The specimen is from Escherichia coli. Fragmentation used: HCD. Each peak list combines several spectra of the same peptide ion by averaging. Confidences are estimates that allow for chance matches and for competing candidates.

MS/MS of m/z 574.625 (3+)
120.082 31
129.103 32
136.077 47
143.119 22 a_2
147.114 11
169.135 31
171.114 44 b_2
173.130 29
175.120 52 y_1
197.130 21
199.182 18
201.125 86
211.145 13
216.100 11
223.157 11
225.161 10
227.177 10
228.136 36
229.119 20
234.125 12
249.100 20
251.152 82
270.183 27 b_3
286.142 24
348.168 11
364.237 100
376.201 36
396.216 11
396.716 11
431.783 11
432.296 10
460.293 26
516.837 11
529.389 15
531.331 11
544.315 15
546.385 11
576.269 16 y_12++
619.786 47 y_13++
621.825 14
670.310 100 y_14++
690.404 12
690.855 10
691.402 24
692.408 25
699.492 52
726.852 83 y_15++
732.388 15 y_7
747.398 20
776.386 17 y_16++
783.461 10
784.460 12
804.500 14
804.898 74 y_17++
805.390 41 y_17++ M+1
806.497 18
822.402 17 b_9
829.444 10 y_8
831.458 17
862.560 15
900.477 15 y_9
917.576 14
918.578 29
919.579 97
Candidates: {"IGVLTSGGDAPGMNAAIR and a sodium ion in place of a proton (+21.982 Da), position not fixed by the fragments": 0.99}